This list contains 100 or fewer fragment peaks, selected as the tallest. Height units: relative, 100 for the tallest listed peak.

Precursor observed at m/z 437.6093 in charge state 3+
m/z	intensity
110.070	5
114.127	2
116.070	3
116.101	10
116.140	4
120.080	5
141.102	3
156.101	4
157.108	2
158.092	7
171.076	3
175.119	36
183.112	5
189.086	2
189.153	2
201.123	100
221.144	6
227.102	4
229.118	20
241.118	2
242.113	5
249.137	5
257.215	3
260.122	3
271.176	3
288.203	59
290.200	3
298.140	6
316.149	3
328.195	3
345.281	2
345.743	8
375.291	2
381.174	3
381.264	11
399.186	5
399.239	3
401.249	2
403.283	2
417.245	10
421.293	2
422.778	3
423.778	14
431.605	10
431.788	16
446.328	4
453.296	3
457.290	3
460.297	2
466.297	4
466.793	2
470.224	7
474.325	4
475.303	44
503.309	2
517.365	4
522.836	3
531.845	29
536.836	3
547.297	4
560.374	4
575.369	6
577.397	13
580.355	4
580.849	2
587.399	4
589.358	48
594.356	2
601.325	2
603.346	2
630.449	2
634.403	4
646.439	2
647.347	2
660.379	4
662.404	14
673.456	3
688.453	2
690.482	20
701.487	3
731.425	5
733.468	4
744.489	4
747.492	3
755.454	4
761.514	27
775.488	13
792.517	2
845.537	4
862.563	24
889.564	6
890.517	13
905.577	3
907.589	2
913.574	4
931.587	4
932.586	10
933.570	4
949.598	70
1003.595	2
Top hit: (+32.06)-TDISTALK(+32.06)EIR 0.90
PTMs: a deuterated dimethyl label on the N-terminus and a deuterated dimethyl label on K8; Elemental formula: C57H95[2H]8N15O19; Protein: Neurofilament medium polypeptide (Nefm, P08553); Location: 262-272; Species: Mus musculus; Precursor neutral mass: 1309.806 Da; Order not fixed by the main ion series: none
Peak annotations: 157.108 = y1-H2O; 158.092 = y1-NH3; 171.076 = int ST-H2O; 175.119 = y1; 183.112 = int IS-H2O; 189.086 = int ST; 201.123 = int IS; 221.144 = a2; 229.118 = int DI; 242.113 = int STA-H2O; 249.137 = b2; 260.122 = int STA; 271.176 = y2-NH3; 288.203 = y2; 290.200 = int K(+32.06)E; 298.140 = int DIS-H2O; 316.149 = int DIS; 345.281 = int ALK(+32.06); 345.743 = y5++; 381.264 = y6++; 399.239 = y3-H2O; 403.283 = int LK(+32.06)E; 417.245 = y3; 422.778 = y7-H2O++; 431.605 = precursor-H2O+++; 431.788 = y7++; 446.328 = int TALK(+32.06); 466.297 = y8-H2O++; 466.793 = y8-NH3++; 474.325 = int ALK(+32.06)E; 475.303 = y8++; 503.309 = b9-H2O++; 522.836 = y9-H2O++; 531.845 = y9++; 560.374 = y4-NH3; 577.397 = y4; 580.355 = y10-H2O++; 580.849 = y10-NH3++; 589.358 = y10++; 673.456 = y5-NH3; 690.482 = y5; 744.489 = y6-NH3; 761.514 = y6; 845.537 = y7-NH3; 862.563 = y7; 931.587 = y8-H2O; 949.598 = y8

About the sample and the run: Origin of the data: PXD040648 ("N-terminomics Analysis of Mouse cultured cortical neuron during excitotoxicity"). The material is from Mus musculus. The sample: strain: C57BL/6; material: primary cortical neurons (embryonic, 7 days in vitro); medium: neurobasal medium with B27; extract: N-terminal peptide enrichment (TAILS); fraction: fraction 2. The sample was digested using trypsin. Fragmentation was carried out by HCD, with LTQ Orbitrap as the instrument.